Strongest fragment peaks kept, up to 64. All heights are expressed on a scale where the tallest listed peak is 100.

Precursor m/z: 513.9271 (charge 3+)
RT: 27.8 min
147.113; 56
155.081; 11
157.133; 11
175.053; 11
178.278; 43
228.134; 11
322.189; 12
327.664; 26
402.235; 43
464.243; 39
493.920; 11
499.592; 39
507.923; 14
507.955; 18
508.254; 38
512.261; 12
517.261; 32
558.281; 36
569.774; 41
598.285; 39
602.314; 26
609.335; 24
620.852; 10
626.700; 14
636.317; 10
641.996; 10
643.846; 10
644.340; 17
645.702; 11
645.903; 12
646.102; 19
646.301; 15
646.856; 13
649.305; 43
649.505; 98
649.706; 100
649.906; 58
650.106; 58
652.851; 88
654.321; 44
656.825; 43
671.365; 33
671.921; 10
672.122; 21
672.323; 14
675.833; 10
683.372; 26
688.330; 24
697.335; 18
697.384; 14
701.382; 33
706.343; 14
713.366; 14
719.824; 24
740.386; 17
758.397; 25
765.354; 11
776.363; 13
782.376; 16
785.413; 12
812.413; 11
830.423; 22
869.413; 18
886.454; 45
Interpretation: (+43.01)-MIRNISQHDGPTK (85%)
Modified residues: carbamylation on the N-terminus
Calculated mass: 1538.7624 Da
Precursor error: -1.9 ppm
Precursor neutral mass: 1538.759 Da
Ions assigned:
m/z 147.113: y1
m/z 175.053: b1
m/z 327.664: y6++
m/z 402.235: y4
m/z 507.923: precursor-H2O+++
m/z 508.254: precursor-NH3+++
m/z 512.261: b8++
m/z 517.261: y5
m/z 558.281: b4
m/z 569.774: b9++
m/z 598.285: b10++
m/z 654.321: y6
m/z 671.365: b5
m/z 688.330: b12-H2O++
m/z 697.335: b12++
m/z 740.386: b6-H2O
m/z 758.397: b6
m/z 765.354: y7-NH3
m/z 782.376: y7
m/z 869.413: y8
m/z 886.454: b7

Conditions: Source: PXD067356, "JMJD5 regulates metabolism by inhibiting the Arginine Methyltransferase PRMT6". The study's record names Homo sapiens and Mus musculus. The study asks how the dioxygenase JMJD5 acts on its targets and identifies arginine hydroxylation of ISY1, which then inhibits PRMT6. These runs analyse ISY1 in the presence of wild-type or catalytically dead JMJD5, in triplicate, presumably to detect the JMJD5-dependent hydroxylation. PAC digest on HILIC beads (KingFisher) with trypsin; nanoLC on 25 cm Aurora C18 column, 70 min gradient; Orbitrap Fusion Lumos, DIA mode (45 windows). Conditions of this sample: genotype: JMJD5 wild type. The digest was prepared with trypsin. Instrument: Orbitrap Fusion Lumos, HCD.